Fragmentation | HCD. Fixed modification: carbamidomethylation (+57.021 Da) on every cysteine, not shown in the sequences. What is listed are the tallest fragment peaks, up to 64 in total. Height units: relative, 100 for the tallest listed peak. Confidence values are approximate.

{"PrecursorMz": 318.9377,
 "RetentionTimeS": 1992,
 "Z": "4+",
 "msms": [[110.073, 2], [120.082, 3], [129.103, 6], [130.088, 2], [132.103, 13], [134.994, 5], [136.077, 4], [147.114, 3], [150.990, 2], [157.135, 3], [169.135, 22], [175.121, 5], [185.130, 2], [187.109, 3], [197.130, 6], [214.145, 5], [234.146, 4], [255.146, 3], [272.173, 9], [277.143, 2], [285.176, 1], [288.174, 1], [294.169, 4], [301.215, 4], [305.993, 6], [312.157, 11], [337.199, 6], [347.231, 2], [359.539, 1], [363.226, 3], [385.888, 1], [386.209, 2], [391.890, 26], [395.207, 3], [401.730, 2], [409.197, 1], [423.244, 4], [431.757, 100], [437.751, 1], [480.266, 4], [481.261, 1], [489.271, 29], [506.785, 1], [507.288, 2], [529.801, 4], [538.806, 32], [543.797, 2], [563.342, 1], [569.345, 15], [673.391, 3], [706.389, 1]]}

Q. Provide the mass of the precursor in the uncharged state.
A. 1271.722 Da, the result of (m/z minus 1.00728) times 4.

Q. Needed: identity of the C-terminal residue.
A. Arginine (R)

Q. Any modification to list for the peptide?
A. Negative.

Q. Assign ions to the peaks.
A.
y(1) +R	175.121
y(2) +P	272.173
y(5) +PSL	569.345
y(5)^2+	285.176
y(6)^2+ +R	363.226
y(7)^2+ +H	431.757
y(7)^3+	288.174
y(8)^2+ +D	489.271
y(9)^2+ +V	538.806
y(9)^3+	359.539
y(10)^3+ +P	391.890
y(10)^4+	294.169
b(2) +VP	197.130
y(2)-17	255.146
y(7)-17^2+	423.244
y(8)-18^2+	480.266
y(9)-18^2+	529.801
a(2)	169.135
internal PVD	312.157
internal DHR	409.197
imm(H)	110.073

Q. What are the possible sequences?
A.
* VPVDHRPSLPR (high)